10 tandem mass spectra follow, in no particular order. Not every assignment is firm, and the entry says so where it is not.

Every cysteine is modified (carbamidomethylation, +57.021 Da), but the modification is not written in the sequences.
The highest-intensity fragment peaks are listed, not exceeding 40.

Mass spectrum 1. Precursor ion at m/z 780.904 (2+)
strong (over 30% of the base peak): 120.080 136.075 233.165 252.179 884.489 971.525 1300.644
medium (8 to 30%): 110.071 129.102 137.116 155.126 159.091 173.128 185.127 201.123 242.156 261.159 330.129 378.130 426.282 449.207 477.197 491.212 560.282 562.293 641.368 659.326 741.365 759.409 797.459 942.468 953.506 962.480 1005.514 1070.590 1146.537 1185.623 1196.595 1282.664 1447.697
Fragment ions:
- y1, 155.126
- y2, 242.156
- y4, 426.282
- y6, 641.368
- y8, 797.459
- y9, 884.489
- y10, 971.525
- y11, 1070.590
- y12, 1185.623
- y13, 1300.644
- y14, 1447.697
- b2, 261.159
- b4, 491.212
- y1-H2O, 137.116
- y10-H2O, 953.506
- a2, 233.165
- internal LA, 185.127
- internal DDV, 330.129
- internal FDD, 378.130
- internal FDDV, 477.197
- imm. F, 120.080
Shortlist: {"IFDDVSSGVSQLASK[Label:13C(6)15N(2)]": 0.99}
Theoretical neutral mass: 1559.7923 Da | Bond coverage: 11 of 14 | Observed mass: 1559.793 Da

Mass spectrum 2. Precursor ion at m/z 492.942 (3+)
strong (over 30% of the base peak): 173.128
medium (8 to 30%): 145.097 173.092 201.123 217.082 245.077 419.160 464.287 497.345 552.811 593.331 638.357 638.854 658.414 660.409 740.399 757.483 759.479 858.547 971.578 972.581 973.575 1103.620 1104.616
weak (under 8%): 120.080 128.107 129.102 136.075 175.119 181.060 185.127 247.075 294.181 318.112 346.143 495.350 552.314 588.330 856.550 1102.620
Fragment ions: none made
Shortlist: no reliable match
Observed mass: 1475.804 Da

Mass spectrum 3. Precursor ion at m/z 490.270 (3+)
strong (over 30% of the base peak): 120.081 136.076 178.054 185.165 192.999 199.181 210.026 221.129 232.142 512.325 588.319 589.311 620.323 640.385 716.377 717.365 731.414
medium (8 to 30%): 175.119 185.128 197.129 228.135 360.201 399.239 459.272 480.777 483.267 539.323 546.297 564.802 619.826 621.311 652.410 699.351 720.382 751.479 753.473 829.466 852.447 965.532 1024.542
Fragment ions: none made
Shortlist: unknown
Observed mass: 1467.788 Da

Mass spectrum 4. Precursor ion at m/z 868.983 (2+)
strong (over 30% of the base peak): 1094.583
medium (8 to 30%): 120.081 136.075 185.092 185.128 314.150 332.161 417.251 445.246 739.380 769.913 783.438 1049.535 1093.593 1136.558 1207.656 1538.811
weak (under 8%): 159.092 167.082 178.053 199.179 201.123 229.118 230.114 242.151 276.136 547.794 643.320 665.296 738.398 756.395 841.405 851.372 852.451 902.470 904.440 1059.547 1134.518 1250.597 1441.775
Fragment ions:
- y1, 185.128
- y2, 242.151
- y8, 783.438
- y11, 1094.583
- y11 2+, 547.794
- y12, 1207.656
- y14, 1441.775
- y15, 1538.811
- y15 2+, 769.913
- internal PS-H2O, 167.082
- internal PS, 185.092
- internal SL, 201.123
- internal PSF-H2O, 314.150
- internal PSF, 332.161
- internal PSFL, 445.246
- imm. F, 120.081
Shortlist: {"VVPSFLPVDQGGSLVGR[Label:13C(6)15N(4)]": 0.90}
Theoretical neutral mass: 1735.9496 Da | Bond coverage: 7 of 16 | Observed mass: 1735.951 Da

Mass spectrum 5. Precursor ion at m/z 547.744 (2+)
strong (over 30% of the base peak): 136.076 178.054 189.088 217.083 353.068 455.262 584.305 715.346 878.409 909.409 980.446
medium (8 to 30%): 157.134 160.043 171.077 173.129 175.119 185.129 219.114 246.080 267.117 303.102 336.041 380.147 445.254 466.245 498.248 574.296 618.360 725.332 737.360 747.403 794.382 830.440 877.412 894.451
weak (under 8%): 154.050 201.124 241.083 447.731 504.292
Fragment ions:
- y1, 185.129
- y4, 455.262
- y5, 584.305
- y6, 715.346
- y7, 878.409
- b2, 217.083
- b3, 380.147
- a2, 189.088
- imm. Y, 136.076
Shortlist: {"SEYMEGNVR[Label:13C(6)15N(4)]": 0.99}
Theoretical neutral mass: 1093.4738 Da | Bond coverage: 5 of 8 | Observed mass: 1093.473 Da

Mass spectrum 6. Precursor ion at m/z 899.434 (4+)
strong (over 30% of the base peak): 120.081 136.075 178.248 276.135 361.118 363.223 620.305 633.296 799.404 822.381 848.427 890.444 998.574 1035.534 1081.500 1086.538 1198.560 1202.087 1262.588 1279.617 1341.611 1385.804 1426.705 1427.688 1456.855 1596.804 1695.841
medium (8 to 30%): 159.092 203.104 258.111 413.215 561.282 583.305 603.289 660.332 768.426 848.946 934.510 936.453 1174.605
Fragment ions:
- y3, 363.223
- y8, 934.510
- y9, 1035.534
- y11, 1279.617
- y12, 1426.705
- y14, 1596.804
- y15, 1695.841
- y15 2+, 848.427
- y19 2+, 1086.538
- y21 2+, 1202.087
- b2, 276.135
- b6, 620.305
- b8, 822.381
- y11-NH3, 1262.588
- b6-NH3, 603.289
- internal EAC, 361.118
- imm. F, 120.081
- imm. Y, 136.075
Shortlist: {"FQSSAVMALQEACEAYLVGLFEDTNLCAIHAK[Label:13C(6)15N(2)]": 0.90}
Theoretical neutral mass: 3593.7084 Da | Bond coverage: 12 of 31 | Observed mass: 3593.707 Da

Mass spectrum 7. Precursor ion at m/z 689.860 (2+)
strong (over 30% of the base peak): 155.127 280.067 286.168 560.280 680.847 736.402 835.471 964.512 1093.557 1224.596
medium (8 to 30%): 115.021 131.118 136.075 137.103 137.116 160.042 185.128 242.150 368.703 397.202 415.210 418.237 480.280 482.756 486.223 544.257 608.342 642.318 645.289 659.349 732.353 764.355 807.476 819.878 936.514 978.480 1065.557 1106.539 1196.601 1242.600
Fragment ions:
- y1, 155.127
- y2, 286.168
- y3, 415.210
- y4, 544.257
- b4, 480.280
- b5, 608.342
- b6, 736.402
- b6 2+, 368.703
- b7, 835.471
- b7 2+, 418.237
- b8, 964.512
- b8 2+, 482.756
- b9, 1093.557
- b10, 1224.596
- y1-H2O, 137.116
- y3-H2O, 397.202
- a7, 807.476
- a8, 936.514
- a9, 1065.557
- a10, 1196.601
- p-H2O 2+, 680.847
- internal AL, 185.128
- internal QVEE, 486.223
Shortlist: {"R[Label:13C(6)15N(4)]ALEQQVEEMK[Label:13C(6)15N(2)]": 0.99}
Theoretical neutral mass: 1377.7041 Da | Bond coverage: 7 of 10 | Observed mass: 1377.705 Da

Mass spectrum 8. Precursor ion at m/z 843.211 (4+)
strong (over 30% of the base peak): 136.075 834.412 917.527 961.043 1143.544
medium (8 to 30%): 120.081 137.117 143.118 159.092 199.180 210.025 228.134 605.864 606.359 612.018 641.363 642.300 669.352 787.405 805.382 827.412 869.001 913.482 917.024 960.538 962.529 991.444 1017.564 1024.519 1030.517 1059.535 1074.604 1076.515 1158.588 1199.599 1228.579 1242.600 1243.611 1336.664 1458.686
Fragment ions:
- y10 2+, 605.864
- y15 2+, 869.001
- y16 2+, 917.527
- y16 3+, 612.018
- y17 2+, 961.043
- y19 2+, 1074.604
- b9, 962.529
- b12, 1336.664
Shortlist: {"K[Label:13C(6)15N(2)]IGELEVGQMENISPGQIIDEPIR[Label:13C(6)15N(4)]PVNIPR[Label:13C(6)15N(4)]": 0.60}
Observed mass: 3368.815 Da

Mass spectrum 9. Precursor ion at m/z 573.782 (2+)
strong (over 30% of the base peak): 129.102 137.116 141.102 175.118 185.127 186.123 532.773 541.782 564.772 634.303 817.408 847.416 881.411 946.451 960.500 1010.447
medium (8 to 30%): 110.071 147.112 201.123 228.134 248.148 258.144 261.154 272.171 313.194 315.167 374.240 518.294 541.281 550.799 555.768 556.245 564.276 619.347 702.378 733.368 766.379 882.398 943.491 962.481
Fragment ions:
- y1, 185.127
- y4, 518.294
- y5, 619.347
- y6, 766.379
- y7, 881.411
- y8, 1010.447
- y6-CH4SO, 702.378
- y7-CH4SO, 817.408
- y8-CH4SO, 946.451
- b2-H2O, 248.148
- p-CH4SO 2+, 541.782
- p-H2O 2+, 564.772
Shortlist: {"K[Label:13C(6)15N(2)]EDM[Oxidation]TYAVR[Label:13C(6)15N(4)]": 0.99}
Theoretical neutral mass: 1145.5506 Da | Bond coverage: 6 of 8 | Observed mass: 1145.549 Da

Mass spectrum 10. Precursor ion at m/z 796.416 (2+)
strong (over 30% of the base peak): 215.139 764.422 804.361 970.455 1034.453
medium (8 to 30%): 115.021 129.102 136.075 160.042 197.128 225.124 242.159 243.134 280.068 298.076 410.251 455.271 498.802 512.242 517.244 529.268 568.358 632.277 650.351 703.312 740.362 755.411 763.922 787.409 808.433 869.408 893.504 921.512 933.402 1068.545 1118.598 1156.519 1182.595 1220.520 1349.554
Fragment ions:
- y2, 242.159
- y4, 410.251
- y10 2+, 529.268
- b6, 650.351
- b8, 808.433
- b9, 921.512
- b10, 1068.545
- b11, 1182.595
- p-CH4SO 2+, 764.422
- p-H2O 2+, 787.409
Shortlist: {"R[Label:13C(6)15N(4)]PISADSAIM[Oxidation]NPASK[Label:13C(6)15N(2)]": 0.85}
Theoretical neutral mass: 1590.8155 Da | Bond coverage: 7 of 14 | Observed mass: 1590.817 Da

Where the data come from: The sample derives from Homo sapiens. The study asks how the stress granule nucleator G3BP1 partitions mRNAs and proteins under arsenite-induced oxidative stress in prostate cancer PC-3 cells. For proteomics, APEX proximity labelling compared heavy SILAC cells expressing APEX-G3BP1 with light SILAC cells expressing empty APEX vector, with or without arsenite. Biotinylated proteins were pulled down with streptavidin and the light and heavy samples were mixed per run. Conditions of this sample: strain: PC-3; material: cells; extract: streptavidin pull-down of APEX-biotinylated proteins; silac mix: light empty-vector APEX control and heavy APEX-G3BP1. Proteins were digested with trypsin. Spectra were acquired by HCD fragmentation; the instrument was Orbitrap Fusion Lumos.